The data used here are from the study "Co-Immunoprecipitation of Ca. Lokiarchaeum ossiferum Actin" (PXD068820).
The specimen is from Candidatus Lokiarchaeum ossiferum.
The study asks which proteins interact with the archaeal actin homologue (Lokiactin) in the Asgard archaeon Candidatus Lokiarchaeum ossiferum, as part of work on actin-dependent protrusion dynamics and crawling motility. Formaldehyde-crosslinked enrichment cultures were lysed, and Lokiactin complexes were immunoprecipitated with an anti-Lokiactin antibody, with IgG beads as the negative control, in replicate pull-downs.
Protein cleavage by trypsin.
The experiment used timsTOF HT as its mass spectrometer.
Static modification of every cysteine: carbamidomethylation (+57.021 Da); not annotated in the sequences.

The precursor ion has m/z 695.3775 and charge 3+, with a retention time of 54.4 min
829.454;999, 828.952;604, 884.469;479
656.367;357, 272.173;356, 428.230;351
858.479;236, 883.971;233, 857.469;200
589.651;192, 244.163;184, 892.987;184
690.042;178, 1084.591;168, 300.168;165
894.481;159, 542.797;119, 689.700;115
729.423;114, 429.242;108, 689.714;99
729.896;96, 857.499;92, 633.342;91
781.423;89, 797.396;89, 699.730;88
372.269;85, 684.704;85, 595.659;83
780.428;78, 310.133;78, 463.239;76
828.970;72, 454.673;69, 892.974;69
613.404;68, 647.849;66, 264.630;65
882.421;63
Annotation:
| m/z | ion |
|---|---|
| 244.16 | y2 |
| 272.17 | a2 |
| 300.17 | b2 |
| 428.23 | b3 |
| 429.24 | y7++ |
| 542.80 | y9++ |
| 595.66 | y16+++ |
| 613.40 | y5 |
| 647.85 | y12-NH3++ |
| 656.37 | y12++ |
| 689.70 | prec-NH3+++ |
| 729.90 | y13++ |
| 780.43 | y14++ |
| 828.95 | y15++ |
| 829.45 | y15++ iso1 |
| 857.47 | y7 |
| 883.97 | y16-H2O++ |
| 884.47 | y16-NH3++ |
| 892.99 | y16++ |
| 1084.59 | y9 |
Shortlist:
1. WIQPTFGGINLEDIQKPK: 99%
Theoretical neutral mass: 2083.1102 Da | Mass error: +0.2 ppm | Matched intensity: 71% | Backbone bonds with an ion: 9 of 17 | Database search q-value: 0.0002 | From protein: NAD-dependent malic enzyme (NEF87_004180, A0ABY6HWL1) | Protein positions: 137-154 | Species: Candidatus Lokiarchaeum | Order not fixed by the main ion series: W1-I2, G7-I9, N10-L11, E12-D13, I14-K16, P17-K18